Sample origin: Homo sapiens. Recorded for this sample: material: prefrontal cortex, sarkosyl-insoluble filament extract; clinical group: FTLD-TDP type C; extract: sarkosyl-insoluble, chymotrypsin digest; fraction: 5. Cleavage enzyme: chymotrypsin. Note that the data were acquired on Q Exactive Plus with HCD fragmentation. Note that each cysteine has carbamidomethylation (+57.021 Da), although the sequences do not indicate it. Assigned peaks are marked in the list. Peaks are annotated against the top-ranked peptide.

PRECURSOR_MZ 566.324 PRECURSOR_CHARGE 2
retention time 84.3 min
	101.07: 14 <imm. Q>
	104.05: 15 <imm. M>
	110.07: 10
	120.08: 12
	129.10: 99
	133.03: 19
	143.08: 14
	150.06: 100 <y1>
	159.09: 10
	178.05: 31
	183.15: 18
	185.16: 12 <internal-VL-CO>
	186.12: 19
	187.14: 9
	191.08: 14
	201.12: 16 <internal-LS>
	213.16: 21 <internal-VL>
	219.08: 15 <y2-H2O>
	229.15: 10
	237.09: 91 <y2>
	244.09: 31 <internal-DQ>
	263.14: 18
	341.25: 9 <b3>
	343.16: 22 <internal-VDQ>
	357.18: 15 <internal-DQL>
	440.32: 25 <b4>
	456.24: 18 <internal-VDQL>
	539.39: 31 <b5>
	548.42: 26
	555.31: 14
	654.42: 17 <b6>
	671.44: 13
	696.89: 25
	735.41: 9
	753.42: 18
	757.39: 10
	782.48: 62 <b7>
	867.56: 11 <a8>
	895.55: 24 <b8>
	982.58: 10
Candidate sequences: {"KVLVVDQLSM": "high, 99%"}
Modifications: none | Formula: C50H90N12O15S | Intensity explained: 57% | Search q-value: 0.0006 | Protein: Syntaxin-binding protein 1 (STXBP1, P61764) | Species: Homo sapiens | Precursor neutral mass: 1130.633 Da | Termini: one end was not made by the enzyme